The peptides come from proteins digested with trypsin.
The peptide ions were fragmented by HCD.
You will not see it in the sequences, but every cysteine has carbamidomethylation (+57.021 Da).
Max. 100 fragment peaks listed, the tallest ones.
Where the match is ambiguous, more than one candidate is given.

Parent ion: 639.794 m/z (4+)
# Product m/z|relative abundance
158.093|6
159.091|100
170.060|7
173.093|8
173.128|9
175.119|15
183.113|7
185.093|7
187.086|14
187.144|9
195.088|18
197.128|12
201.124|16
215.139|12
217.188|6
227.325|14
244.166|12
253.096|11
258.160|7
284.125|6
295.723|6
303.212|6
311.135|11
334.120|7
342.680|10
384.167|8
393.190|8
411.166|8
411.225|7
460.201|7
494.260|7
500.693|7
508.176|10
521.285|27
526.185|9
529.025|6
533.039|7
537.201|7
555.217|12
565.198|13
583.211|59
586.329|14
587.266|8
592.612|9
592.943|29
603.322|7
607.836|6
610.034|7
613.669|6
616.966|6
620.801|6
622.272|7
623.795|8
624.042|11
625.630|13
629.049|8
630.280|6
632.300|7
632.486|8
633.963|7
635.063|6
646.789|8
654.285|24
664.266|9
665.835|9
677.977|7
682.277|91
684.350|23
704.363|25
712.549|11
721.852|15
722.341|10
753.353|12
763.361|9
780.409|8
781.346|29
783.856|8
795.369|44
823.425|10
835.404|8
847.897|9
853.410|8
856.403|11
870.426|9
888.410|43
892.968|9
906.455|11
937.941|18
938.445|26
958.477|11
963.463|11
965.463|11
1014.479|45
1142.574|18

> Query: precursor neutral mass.
Subtract 1.00728 from the m/z and multiply the result by 4: 2555.147 Da.

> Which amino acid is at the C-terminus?
K (lysine).

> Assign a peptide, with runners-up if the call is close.
HGTDDGVVWM[Oxidation]NWKGSWYSMRK
Reliability: 99%

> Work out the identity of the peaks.
mz,ion
303.212,y2
521.285,y4
684.350,y5
342.680,y5^2+
870.426,y6
1014.479,y8
1142.574,y9
721.852,y11^2+
795.369,y12^2+
888.410,y13^2+
592.612,y13^3+
937.941,y14^2+
625.630,y14^3+
195.088,b2
411.166,b4
526.185,b5
583.211,b6
682.277,b7
781.346,b8
853.410,y6-NH3
508.176,b5-H2O
565.198,b6-H2O
664.266,b7-H2O
555.217,a6
654.285,a7
753.353,a8
623.795,precursor-CH4SO^4+
334.120,internal WM[Oxidation]
159.091,Imm-W
624.042,precursor-CH4SO^4+ 13C
938.445,y14^2+ 13C

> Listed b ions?
b2, b4, b5, b6, b7 and b8.

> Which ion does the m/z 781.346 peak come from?
The peak at m/z 781.346 is the ion b8, which here means the first 8 residues (HGTDDGVV), charge 1+.